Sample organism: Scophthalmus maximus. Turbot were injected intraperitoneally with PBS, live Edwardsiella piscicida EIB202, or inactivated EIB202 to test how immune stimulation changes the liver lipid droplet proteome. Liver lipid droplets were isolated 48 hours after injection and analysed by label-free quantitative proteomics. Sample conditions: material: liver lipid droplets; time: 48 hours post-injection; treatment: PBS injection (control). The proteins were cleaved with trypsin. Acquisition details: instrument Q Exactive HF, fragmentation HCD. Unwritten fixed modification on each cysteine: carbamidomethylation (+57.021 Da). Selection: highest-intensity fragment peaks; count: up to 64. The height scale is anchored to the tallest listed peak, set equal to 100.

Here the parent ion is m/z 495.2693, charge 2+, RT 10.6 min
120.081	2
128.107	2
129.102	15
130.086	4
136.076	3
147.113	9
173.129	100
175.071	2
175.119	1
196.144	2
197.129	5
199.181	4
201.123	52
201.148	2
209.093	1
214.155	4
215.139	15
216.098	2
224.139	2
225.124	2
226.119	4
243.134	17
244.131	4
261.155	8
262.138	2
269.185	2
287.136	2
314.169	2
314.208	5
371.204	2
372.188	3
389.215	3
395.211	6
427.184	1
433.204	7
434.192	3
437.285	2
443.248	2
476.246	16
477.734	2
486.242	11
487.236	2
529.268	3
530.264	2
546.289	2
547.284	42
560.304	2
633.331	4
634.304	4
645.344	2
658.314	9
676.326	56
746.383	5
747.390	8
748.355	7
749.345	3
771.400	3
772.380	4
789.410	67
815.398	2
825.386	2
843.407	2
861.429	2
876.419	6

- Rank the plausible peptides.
  SLLEERDK, confident

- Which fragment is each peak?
  129.102: y1-H2O | 130.086: y1-NH3 | 147.113: y1 | 173.129: a2 | 201.123: b2 | 215.139: int. LE-CO | 225.124: int. LE-H2O | 243.134: int. LE | 244.131: y2-H2O | 262.138: y2 | 314.208: b3 | 395.211: y6++ | 443.248: b4 | 529.268: y4-H2O | 547.284: y4 | 658.314: y5-H2O | 676.326: y5 | 771.400: y6-H2O | 772.380: y6-NH3 | 789.410: y6

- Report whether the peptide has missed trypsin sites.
  The enzyme failed to cut after R6, giving a count of 1.

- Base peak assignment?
  m/z 173.129, ion a2, the first 2 residues (SL), charge 1+, minus CO.

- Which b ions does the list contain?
  b2, b3 and b4.